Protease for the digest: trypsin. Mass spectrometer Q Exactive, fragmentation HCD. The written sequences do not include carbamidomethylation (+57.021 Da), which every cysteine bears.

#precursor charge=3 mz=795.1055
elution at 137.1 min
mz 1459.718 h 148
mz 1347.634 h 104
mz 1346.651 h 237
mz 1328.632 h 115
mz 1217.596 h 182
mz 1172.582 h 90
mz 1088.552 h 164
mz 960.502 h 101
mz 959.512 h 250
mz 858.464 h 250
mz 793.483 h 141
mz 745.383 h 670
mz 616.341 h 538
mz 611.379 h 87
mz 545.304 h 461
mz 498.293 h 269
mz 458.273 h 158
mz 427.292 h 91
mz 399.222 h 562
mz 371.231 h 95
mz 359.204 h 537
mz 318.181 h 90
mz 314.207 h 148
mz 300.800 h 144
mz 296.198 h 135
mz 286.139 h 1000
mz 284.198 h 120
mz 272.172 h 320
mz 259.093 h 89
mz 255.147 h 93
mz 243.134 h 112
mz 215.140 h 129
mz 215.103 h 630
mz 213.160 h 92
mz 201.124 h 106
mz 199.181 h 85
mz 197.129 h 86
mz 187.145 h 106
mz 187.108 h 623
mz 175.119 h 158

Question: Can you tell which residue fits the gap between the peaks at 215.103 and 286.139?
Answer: A gap of 71.036 fits alanine (A), residue mass 71.037.

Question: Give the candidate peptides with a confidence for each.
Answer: DVALVLTVLLEEETLEASVSPR (very strong)

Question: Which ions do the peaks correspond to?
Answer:
286.139  b3
745.383  y7
215.103  b2
187.108  a2
399.222  b4
616.341  y6
359.204  y3
545.304  y5
272.172  y2
498.293  b5
959.512  y9
858.464  y8
1346.651  y12
1217.596  y11
1088.552  y10
175.119  y1
458.273  y4
314.207  VLT internal
1459.718  y13
793.483  b8-H2O
296.198  VLT-H2O internal
215.140  LT internal
284.198  VAL internal
1328.632  y12-H2O
243.134  LE internal
187.145  LT-CO internal
201.124  TV internal
371.231  a4
255.147  y2-NH3
213.160  LV internal
427.292  LVLT internal
259.093  EE internal
611.379  b6
197.129  LT-H2O internal